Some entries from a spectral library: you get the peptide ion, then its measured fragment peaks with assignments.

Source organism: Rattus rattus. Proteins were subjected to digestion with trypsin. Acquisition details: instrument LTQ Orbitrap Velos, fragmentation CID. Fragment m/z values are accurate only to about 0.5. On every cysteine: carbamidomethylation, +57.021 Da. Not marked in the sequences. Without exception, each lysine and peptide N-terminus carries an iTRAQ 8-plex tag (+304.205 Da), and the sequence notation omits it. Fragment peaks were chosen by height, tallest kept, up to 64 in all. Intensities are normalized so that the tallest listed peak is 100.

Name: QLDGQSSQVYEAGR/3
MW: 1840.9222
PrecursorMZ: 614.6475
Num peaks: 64
201.1 11
232.1 9 y2
286.2 9 y3-NH3
303.2 36 y3
357.2 16
358.2 9
359.1 14
423.8 12
432.3 31 y4
433.3 44 b1
434.3 10 b1 M+1
451.4 24
458.5 14
467.3 31 b6++
480.8 9
492.6 15
493.2 11
502.0 15 b7-H2O++
507.3 9
508.3 12
546.5 13 b2
548.4 11
552.3 14
556.6 14
557.3 19
560.5 11
561.3 11
565.0 10
566.0 26 b8-H2O++
570.9 9
574.7 16
575.4 10
578.5 17
581.5 11
583.3 12
587.5 13
624.5 100 b9++
645.4 8
661.5 19 b3
694.4 69 y6
695.5 30 y6 M+1
696.6 16
697.6 9
705.7 19 y13++ or b10++
706.5 16
761.4 9 b11-H2O++
769.5 9
770.7 27 b11++
806.1 39 b12++
822.5 20 y7
823.5 14 y7 M+1
824.5 10
825.6 10
834.7 17 b13++
846.6 30 b5
847.5 9 b5 M+1
909.5 10 y8
922.6 11
923.6 10
933.6 9 b6
960.6 11
1049.6 10
1148.6 12 b8
1149.7 9 b8 M+1
How sure: 0.99

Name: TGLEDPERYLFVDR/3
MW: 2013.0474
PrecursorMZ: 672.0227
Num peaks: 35
388.3 2
406.3 1
463.4 1
485.0 5 y7++
536.3 1
554.4 1
576.4 2 b3
580.1 2
589.1 3
589.9 2
598.1 100 y9++
598.9 10
705.5 4 b4
706.5 1 b4 M+1
740.1 1
776.6 1
802.5 4 b5-H2O
803.5 1 b5-H2O M+1
804.9 2
805.6 2
812.5 3 y6
813.6 2
819.6 3
820.5 42 b5
821.5 13 b5 M+1
822.5 2
855.7 10
856.6 3
898.7 1
920.8 7 b13++
921.6 2
935.7 1
1020.6 9
1021.5 4
1022.6 1
How sure: 0.99

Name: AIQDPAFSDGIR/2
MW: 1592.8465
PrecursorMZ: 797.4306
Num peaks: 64
304.4 3
305.3 2
345.4 24 y3
346.4 3
348.4 1
375.4 2
376.4 23 b1
377.3 1 b1 M+1
420.4 2
461.4 4 a2
489.4 12 b2 or y9++
490.4 2
547.3 1
617.4 7 b3
618.4 2 b3 M+1
633.6 4
646.2 1
683.6 1
684.4 12
694.3 3 y6
703.2 1
730.7 1
731.5 5
732.5 74 b4
733.5 15 b4 M+1
741.7 2
743.8 1
744.6 2
760.7 2
765.8 2
766.7 1
769.4 3
844.5 3 y8-H2O
845.5 2
846.7 1
862.6 100 y8
863.6 37 y8 M+1
864.6 3
900.6 3 b6
977.6 5 y9
978.6 3 y9 M+1
1043.2 2
1044.4 1
1047.7 2 b7
1087.6 2
1088.6 5 y10-NH3
1089.7 2 y10-NH3 M+1
1105.6 7 y10
1106.6 3 y10 M+1
1172.6 2
1173.8 1
1218.7 9 y11
1219.7 7 y11 M+1
1249.7 10 b9
1250.7 6 b9 M+1
1270.8 1
1287.8 2
1288.7 1
1289.7 17 b10-NH3
1290.7 9 b10-NH3 M+1
1373.8 2
1375.7 3
1376.7 2
1419.9 1
How sure: 0.99

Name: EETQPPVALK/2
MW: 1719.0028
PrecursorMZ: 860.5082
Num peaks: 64
305.3 3
406.3 5 a1
434.3 17 b1 or y1-NH3
451.3 18 y1
535.3 4 a2
548.4 6
563.3 26 b2
564.5 11 y2
620.4 4
624.5 3
635.5 10 y3
636.5 3 y3 M+1
646.4 9 b3-H2O
648.5 4
664.4 10 b3
676.4 14
681.4 5
710.6 4
727.9 8
743.5 7
747.6 6
748.5 9
760.5 7
761.5 23
764.5 9 a4
765.5 3
774.4 21 b4-H2O
775.4 5
789.5 35
791.7 7
792.5 86 b4
793.4 19 b4 M+1
806.3 3
807.2 5
816.6 3
831.5 12 y5
832.6 12
833.8 5
889.3 5 b5
927.7 6
928.7 100 y6
929.7 37 y6 M+1
1038.7 3 y7-H2O
1039.7 8 y7-NH3
1085.6 10 b7
1086.6 5 b7 M+1
1138.6 5 b8-H2O
1156.6 11 b8
1157.7 13 y8
1158.7 5 y8 M+1
1268.7 3 y9-H2O
1269.7 14 b9
1270.7 6 b9 M+1
1286.7 13 y9
1287.7 6 y9 M+1
1397.8 5
1398.7 4
1415.8 27
1416.7 17
1499.7 5
1500.8 4
1501.8 10
1502.8 6
1573.8 3
How sure: 0.99

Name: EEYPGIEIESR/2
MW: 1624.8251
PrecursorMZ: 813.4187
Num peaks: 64
262.2 18 y2
391.3 3 y3
434.3 31 b1
435.3 3 b1 M+1
504.3 17 y4
535.3 7 a2
562.2 4
563.3 47 b2
564.3 7 b2 M+1
633.4 8 y5
634.5 5
639.2 4
698.4 19 a3
699.5 5
708.5 3 b3-H2O
725.4 4
726.5 55 b3
727.5 12 b3 M+1
781.3 4
880.5 6 b5
882.6 3 y8-H2O
883.6 5 y8-NH3
900.6 100 y8
901.6 37 y8 M+1
965.6 4 a6
991.7 3
993.6 11 b6
1045.7 3 y9-H2O
1046.7 3
1063.6 44 y9
1064.6 17 y9 M+1
1122.6 18 b7
1123.6 7 b7 M+1
1174.6 9 y10-H2O
1175.6 4
1192.6 40 y10
1193.6 20 y10 M+1
1235.7 5 b8
1303.6 11
1304.7 6
1321.6 57
1322.6 36
1323.6 3
1364.7 17 b9
1365.7 12 b9 M+1
1403.7 3
1405.6 5
1406.6 5
1407.6 12
1408.6 9
1461.7 3
1462.9 3
1463.8 3
1464.7 3
1465.7 4
1466.7 4
1478.7 3
1479.7 5
1480.7 3
1481.7 6
1482.7 5
1483.7 5
1484.6 4
1485.8 3
How sure: 0.99

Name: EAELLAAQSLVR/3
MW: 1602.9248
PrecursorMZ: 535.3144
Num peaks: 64
175.1 13 y1
274.3 45 y2
275.3 3
292.8 4
301.8 5 y5++
337.5 2
360.4 2
363.8 3 y7-H2O++
364.5 2
373.0 6 y7++
374.3 23 b4++
387.4 25 y3
388.4 3 y3 M+1
420.7 3
421.9 4
429.5 9 y8++
430.9 73 b5++
434.3 4 b1
456.4 4 y4-H2O
457.4 2
466.4 100 b6++
467.2 3
474.4 47 y4
475.4 9 y4 M+1
485.8 4 y9++
501.9 49 b7++
505.4 3 b2
565.8 4 b8++
566.4 2
567.4 2
584.4 11 y5-H2O
585.4 6
600.5 30 b9-H2O++
602.4 63 y5
603.4 10 y5 M+1
609.5 42 b9++
634.4 27 b3
635.3 4 b3 M+1
651.6 2
655.5 12 y6-H2O
657.0 87 b10-H2O++
666.0 33 b10++
673.5 72 y6
674.4 15 y6 M+1
701.7 6
715.5 34 b11++
716.1 17
726.6 11 y7-H2O
727.6 7
729.5 3 b4-H2O
743.9 3
744.5 64 y7
745.5 12 y7 M+1
746.5 4
747.5 75 b4
748.5 14 b4 M+1
857.7 6 y8
858.6 2 y8 M+1
860.6 26 b5
861.6 7 b5 M+1
931.6 16 b6
932.6 4 b6 M+1
1002.6 7 b7
1199.6 2 b9-H2O
How sure: 0.99